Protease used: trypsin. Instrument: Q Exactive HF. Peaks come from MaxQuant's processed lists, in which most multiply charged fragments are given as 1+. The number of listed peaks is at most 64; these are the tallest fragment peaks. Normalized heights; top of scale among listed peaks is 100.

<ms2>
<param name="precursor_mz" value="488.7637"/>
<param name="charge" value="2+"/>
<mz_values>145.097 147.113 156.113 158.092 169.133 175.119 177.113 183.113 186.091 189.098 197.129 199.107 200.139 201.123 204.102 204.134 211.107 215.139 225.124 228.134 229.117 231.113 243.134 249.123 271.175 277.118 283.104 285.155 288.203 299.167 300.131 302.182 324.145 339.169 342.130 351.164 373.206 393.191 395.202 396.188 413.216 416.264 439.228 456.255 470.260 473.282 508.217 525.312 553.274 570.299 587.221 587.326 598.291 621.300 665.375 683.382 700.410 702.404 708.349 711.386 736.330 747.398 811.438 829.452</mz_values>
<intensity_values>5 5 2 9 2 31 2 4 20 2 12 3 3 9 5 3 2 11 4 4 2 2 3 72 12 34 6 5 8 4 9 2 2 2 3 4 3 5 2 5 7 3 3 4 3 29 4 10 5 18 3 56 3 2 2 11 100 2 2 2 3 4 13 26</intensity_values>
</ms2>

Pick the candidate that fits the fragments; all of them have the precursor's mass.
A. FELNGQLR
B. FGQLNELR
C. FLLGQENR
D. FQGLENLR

Option A: FELNGQLR.

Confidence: 0.99
Fragment annotation: [(175.119, "y1"), (288.203, "y2"), (416.264, "y3"), (473.282, "y4"), (587.326, "y5"), (700.410, "y6"), (829.452, "y7"), (277.118, "b2"), (158.092, "y1-NH3"), (271.175, "y2-NH3"), (456.255, "y4-NH3"), (570.299, "y5-NH3"), (683.382, "y6-NH3"), (811.438, "y7-H2O"), (249.123, "a2"), (200.139, "internal LN-CO"), (215.139, "internal EL-CO"), (225.124, "internal EL-H2O"), (228.134, "internal LN"), (243.134, "internal EL"), (285.155, "internal LNG"), (300.131, "internal NGQ"), (413.216, "internal LNGQ")]